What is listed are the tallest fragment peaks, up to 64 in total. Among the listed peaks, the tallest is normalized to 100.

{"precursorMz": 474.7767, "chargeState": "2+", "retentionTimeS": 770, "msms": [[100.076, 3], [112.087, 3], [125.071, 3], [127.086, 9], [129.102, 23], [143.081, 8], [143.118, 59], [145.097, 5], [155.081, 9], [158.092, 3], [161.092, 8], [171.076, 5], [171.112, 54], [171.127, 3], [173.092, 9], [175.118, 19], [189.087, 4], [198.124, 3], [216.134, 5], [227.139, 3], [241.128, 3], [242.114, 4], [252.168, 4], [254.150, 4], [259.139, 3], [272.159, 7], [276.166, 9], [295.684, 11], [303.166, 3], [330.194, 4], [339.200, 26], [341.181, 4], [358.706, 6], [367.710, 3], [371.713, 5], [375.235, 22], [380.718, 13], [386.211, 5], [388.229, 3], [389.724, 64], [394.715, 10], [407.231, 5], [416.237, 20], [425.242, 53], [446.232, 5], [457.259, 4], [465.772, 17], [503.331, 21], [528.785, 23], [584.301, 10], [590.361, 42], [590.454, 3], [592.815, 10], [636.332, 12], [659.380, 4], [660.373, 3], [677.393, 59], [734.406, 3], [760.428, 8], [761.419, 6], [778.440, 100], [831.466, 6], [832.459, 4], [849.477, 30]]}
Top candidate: VATSSKVTR, almost certain, 99%
Mods: none; Elemental formula: C39H73N13O14; Calculated mass: 947.5400 Da; Mass error: -1.2 ppm; Backbone bonds with an ion: 8 of 8; Protein: Coiled-coil domain-containing protein 124 (CCDC124, Q96CT7); Organism: Homo sapiens; Precursor neutral mass: 947.539 Da; Order taken from the database: none
Explained peaks:
- 778.44: y7
- 389.72: y7^2+
- 143.12: a2
- 677.39: y6
- 171.11: b2
- 425.24: y8^2+
- 590.36: y5
- 849.48: y8
- 339.20: y6^2+
- 375.24: y3
- 503.33: y4
- 416.24: y8-H2O^2+
- 175.12: y1
- 465.77: prec-H2O^2+
- 380.72: y7-H2O^2+
- 295.68: y5^2+
- 155.08: int. AT-H2O
- 276.17: y2
- 173.09: int. AT
- 760.43: y7-H2O
- 161.09: int. TS-CO
- 272.16: b3
- 831.47: y8-H2O
- 761.42: y7-NH3
- 145.10: int. AT-CO
- 171.08: int. TS-H2O
- 216.13: int. SK
- 254.15: b3-H2O
- 252.17: y4^2+
- 189.09: int. TS
- 341.18: b4-H2O
- 330.19: y6-H2O^2+
- 659.38: y6-H2O
- 112.09: imm R-NH3
- 303.17: int. SSK
- 198.12: int. SK-H2O
- 158.09: y1-NH3
- 259.14: y2-NH3

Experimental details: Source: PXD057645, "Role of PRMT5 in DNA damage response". In terms of species, the sample is from Homo sapiens. Digestion was done with trypsin. Fragmentation was carried out by HCD, with Orbitrap Exploris 240 as the instrument.